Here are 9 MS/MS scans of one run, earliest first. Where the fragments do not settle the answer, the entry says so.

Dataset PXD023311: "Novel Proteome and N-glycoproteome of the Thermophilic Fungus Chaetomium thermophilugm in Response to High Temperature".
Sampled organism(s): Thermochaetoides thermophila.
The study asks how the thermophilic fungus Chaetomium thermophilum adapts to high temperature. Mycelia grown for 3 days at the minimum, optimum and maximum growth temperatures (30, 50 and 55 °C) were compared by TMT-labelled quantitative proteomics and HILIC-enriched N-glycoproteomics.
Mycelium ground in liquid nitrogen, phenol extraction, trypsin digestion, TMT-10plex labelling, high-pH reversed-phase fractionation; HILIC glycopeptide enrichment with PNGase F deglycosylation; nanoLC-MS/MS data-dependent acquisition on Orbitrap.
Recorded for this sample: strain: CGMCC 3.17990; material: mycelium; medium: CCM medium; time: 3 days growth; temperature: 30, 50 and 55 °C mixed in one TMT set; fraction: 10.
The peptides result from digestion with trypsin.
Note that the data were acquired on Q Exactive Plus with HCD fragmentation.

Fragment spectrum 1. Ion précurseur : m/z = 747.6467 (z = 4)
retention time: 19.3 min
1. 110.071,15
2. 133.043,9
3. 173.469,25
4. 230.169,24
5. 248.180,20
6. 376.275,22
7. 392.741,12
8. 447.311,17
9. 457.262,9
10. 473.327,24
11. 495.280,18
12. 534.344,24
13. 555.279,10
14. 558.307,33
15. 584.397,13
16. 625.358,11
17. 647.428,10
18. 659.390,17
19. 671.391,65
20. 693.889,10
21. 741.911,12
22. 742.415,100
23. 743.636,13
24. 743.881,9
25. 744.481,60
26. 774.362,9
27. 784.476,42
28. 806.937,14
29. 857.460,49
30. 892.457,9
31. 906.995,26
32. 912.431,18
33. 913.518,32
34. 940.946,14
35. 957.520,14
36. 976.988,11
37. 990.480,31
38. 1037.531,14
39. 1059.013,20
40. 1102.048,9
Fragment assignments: 376.28 = y1 +K(+229.16), 534.34 = y3 +GT, 892.46 = y6 +END, 625.36 = y7^2+ +K(+229.16), 693.89 = y8^2+ +H, 742.42 = y9^2+ +P, 495.28 = y9^3+, 806.94 = y10^2+ +E, 857.46 = y11^2+ +T, 907.00 = y12^2+ +V, 957.52 = y13^2+ +T, 1037.53 = y14^2+ +C(+57.02), 1102.05 = y15^2+ +E, 558.31 = b4, 671.39 = b5 +I, 784.48 = b6 +L, 913.52 = b7 +E, 110.07 = H immonium, 133.04 = C(cam) immonium, 230.17 = intact tag
First choice: (+229.16)-VGGDILEC(+57.02)TVTEPHK(+229.16)ENDGTK(+229.16) as its M+1 isotope
Est. probability: 0.99
Calculated monoisotopic mass: 2985.5686 Da
Cleavages seen: 14 of 20

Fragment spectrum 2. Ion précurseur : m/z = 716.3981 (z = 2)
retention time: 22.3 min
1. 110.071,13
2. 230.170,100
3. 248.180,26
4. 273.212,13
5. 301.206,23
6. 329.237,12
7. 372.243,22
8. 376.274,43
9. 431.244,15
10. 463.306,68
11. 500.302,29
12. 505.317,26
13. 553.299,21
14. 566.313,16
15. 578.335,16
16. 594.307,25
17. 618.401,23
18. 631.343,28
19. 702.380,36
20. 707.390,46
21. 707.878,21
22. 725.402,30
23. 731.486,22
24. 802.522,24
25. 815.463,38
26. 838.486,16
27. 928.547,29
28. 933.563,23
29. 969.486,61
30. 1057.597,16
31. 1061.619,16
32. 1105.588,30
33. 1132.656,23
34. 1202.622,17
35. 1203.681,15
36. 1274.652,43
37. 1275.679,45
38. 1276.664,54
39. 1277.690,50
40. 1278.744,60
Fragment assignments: 376.27 = y1 +K(+229.16), 463.31 = y2 +S, 578.34 = y3 +N(+0.98), 725.40 = y4 +F, 838.49 = y5 +L, 431.24 = b2 +(+229.16)-SN, 594.31 = b3 +Y, 707.39 = b4 +L, 969.49 = b6 +FN(+0.98), 566.31 = a3, 707.88 = precursor-NH3^2+, 230.17 = intact tag
First choice: (+229.16)-SNYLFN(+0.98)SK(+229.16)
Est. probability: 0.99
Calculated monoisotopic mass: 1430.7811 Da
Cleavages seen: 6 of 7

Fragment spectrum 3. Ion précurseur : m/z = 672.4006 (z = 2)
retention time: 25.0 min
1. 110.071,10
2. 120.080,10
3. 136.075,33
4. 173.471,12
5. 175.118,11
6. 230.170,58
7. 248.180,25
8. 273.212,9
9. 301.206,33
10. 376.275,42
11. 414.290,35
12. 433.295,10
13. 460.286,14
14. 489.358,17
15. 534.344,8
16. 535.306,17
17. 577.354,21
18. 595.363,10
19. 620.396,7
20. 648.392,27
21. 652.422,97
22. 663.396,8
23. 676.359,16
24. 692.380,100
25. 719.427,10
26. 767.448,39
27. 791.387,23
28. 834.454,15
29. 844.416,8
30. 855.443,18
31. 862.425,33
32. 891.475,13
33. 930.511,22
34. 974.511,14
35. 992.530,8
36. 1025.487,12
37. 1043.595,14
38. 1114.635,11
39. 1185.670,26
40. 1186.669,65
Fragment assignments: 376.28 = y1 +K(+229.16), 489.36 = y2 +L, 652.42 = y3 +Y, 767.45 = y4 +N(+0.98), 930.51 = y5 +Y, 1043.60 = y6 +L, 301.21 = b1 +(+229.16)-A, 414.29 = b2 +L, 577.35 = b3 +Y, 692.38 = b4 +N(+0.98), 855.44 = b5 +Y, 273.21 = a1, 663.40 = precursor-H2O^2+, 136.08 = Y immonium, 230.17 = intact tag
First choice: (+229.16)-ALYN(+0.98)YLK(+229.16)
Est. probability: 0.99
Calculated monoisotopic mass: 1342.7902 Da
Cleavages seen: 6 of 6

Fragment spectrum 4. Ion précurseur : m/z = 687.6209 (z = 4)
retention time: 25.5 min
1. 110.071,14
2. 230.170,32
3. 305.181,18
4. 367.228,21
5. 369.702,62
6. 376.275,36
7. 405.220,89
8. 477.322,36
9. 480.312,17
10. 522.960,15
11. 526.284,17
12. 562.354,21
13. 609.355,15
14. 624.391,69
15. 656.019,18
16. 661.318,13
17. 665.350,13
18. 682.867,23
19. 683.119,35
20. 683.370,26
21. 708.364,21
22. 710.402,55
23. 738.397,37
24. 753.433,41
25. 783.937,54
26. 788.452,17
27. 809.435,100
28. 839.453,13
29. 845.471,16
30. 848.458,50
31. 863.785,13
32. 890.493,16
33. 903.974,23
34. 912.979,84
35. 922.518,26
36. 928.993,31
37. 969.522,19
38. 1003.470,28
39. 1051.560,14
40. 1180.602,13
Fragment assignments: 376.28 = y1 +K(+229.16), 477.32 = y2 +T, 624.39 = y3 +F, 753.43 = y4 +E, 890.49 = y5 +H, 710.40 = y8^2+ +GK(+229.16)D, 783.94 = y9^2+ +F, 522.96 = y9^3+, 848.46 = y10^2+ +E, 912.98 = y11^2+ +E, 969.52 = y12^2+ +I, 367.23 = b1 +(+229.16)-H, 480.31 = b2 +L, 609.36 = b3 +E, 305.18 = b3^2+, 738.40 = b4 +E, 369.70 = b4^2+, 809.44 = b5 +A, 405.22 = b5^2+, 922.52 = b6 +I, 1051.56 = b7 +E, 526.28 = b7^2+, 1180.60 = b8 +E, 928.99 = b12^2+, 665.35 = b13^3+ +H, 708.36 = b14^3+ +E, 839.45 = y10-H2O^2+, 903.97 = y11-H2O^2+, 682.87 = precursor-H2O^4+, 683.12 = precursor-NH3^4+, 562.35 = int(FGK(+229.16)), 110.07 = H immonium, 230.17 = intact tag, 683.37 = precursor-NH3^4+ M+1
First choice: (+229.16)-HLEEAIEEFGK(+229.16)DHEFTK(+229.16) as its M+1 isotope
Est. probability: 0.99
Calculated monoisotopic mass: 2745.4582 Da
Cleavages seen: 14 of 16

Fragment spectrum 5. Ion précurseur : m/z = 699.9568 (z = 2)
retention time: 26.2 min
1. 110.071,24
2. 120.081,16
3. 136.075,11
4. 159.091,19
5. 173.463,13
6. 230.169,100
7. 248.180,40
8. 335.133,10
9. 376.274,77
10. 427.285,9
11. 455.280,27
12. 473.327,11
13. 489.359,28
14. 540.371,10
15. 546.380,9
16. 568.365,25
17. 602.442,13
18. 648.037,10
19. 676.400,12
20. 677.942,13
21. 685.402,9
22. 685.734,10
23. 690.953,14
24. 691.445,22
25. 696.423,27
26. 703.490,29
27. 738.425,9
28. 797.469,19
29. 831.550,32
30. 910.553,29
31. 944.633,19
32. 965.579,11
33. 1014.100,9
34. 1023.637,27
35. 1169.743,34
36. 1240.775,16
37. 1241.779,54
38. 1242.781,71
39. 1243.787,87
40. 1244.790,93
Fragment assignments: 376.27 = y1 +K(+229.16), 489.36 = y2 +L, 602.44 = y3 +L, 703.49 = y4 +T, 831.55 = y5 +Q, 944.63 = y6 +L, 455.28 = b2 +(+229.16)-PQ, 568.37 = b3 +L, 696.42 = b4 +Q, 797.47 = b5 +T, 910.55 = b6 +L, 1023.64 = b7 +L, 427.29 = a2, 540.37 = a3, 690.95 = precursor-H2O^2+, 691.45 = precursor-NH3^2+, 230.17 = intact tag
First choice: (+229.16)-PQLQTLLK(+229.16)
Est. probability: 0.99
Calculated monoisotopic mass: 1397.9012 Da
Cleavages seen: 6 of 7

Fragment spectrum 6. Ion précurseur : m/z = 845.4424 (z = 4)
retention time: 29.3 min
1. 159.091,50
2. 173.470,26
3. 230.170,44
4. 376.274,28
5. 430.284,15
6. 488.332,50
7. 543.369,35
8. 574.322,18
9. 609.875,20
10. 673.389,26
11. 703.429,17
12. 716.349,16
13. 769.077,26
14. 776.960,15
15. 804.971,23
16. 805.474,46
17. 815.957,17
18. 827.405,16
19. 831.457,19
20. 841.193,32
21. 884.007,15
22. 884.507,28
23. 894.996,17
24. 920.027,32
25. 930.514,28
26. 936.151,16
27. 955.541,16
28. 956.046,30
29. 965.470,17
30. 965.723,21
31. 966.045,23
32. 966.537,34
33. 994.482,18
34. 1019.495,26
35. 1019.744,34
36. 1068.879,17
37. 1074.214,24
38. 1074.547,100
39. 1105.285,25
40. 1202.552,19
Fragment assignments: -
First choice: no reliable match

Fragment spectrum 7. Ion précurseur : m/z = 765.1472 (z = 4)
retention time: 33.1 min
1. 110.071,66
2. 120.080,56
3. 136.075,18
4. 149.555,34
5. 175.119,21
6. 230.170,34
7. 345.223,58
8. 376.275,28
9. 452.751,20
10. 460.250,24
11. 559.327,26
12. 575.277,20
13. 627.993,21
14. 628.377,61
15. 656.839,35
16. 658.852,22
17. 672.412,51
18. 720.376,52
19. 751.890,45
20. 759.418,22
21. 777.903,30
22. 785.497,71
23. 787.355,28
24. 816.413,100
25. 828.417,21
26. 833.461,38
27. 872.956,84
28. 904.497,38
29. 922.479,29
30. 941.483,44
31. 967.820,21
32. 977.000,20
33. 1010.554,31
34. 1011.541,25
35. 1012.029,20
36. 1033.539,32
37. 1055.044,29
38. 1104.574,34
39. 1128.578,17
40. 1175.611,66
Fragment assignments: 175.12 = y1 +R, 345.22 = y3 +GI, 460.25 = y4 +D, 575.28 = y5 +D, 787.36 = y7 +PD, 658.85 = y10^2+ +ATK(+229.16), 751.89 = y11^2+ +W, 816.41 = y12^2+ +E, 872.96 = y13^2+ +I, 941.48 = y14^2+ +H, 627.99 = y14^3+, 977.00 = y15^2+ +A, 720.38 = b4, 833.46 = b5 +L, 904.50 = b6 +A, 1033.54 = b7 +E, 1104.57 = b8 +A, 1175.61 = b9 +A, 656.84 = b10^2+ +H, 777.90 = b12^2+ +IE, 110.07 = H immonium, 120.08 = F immonium, 230.17 = intact tag
First choice: (+229.16)-FVEDLAEAAHIEWATK(+229.16)PDDDGIR as its M+1 isotope
Est. probability: 0.99
Calculated monoisotopic mass: 3055.5657 Da
Cleavages seen: 15 of 22

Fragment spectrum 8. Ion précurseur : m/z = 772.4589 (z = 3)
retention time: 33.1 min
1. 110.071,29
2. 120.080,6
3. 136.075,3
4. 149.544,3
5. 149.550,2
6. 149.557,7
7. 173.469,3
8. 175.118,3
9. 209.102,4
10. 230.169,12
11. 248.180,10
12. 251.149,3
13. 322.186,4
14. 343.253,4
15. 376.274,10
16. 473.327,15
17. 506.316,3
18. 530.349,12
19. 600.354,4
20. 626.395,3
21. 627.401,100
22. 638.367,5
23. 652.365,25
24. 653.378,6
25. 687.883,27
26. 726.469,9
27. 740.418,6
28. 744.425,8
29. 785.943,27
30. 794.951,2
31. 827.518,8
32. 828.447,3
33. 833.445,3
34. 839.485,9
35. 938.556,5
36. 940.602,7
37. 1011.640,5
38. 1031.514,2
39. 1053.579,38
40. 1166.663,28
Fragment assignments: 376.27 = y1 +K(+229.16), 473.33 = y2 +P, 530.35 = y3 +G, 627.40 = y4 +P, 726.47 = y5 +V, 827.52 = y6 +T, 940.60 = y7 +L, 1011.64 = y8 +A, 343.25 = b1 +(+229.16)-L, 506.32 = b2 +Y, 740.42 = b4 +FS, 839.49 = b5 +V, 938.56 = b6 +V, 1053.58 = b7 +D, 1166.66 = b8 +L, 652.37 = b9^2+ +H, 687.88 = b10^2+ +A, 744.43 = b11^2+ +L, 794.95 = b12^2+ +T, 785.94 = b12-H2O^2+, 209.10 = int(HA), 251.15 = int(LH), 322.19 = int(LHA), 110.07 = H immonium, 120.08 = F immonium, 136.08 = Y immonium, 230.17 = intact tag
First choice: (+229.16)-LYFSVVDLHALTVPGPK(+229.16) as its M+1 isotope
Est. probability: 0.99
Calculated monoisotopic mass: 2313.3502 Da
Cleavages seen: 15 of 16

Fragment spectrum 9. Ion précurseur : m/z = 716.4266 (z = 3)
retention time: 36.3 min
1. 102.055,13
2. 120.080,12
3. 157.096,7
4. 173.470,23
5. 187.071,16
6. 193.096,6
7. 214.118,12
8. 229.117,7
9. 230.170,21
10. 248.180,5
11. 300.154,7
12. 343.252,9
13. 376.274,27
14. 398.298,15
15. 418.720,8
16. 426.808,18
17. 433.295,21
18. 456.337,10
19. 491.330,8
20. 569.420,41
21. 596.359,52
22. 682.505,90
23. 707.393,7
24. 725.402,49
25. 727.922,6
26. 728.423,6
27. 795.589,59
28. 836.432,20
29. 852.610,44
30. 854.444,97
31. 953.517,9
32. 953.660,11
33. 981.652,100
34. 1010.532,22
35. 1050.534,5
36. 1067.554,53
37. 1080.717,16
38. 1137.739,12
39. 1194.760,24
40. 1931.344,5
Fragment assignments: -
First choice: no peptide assigned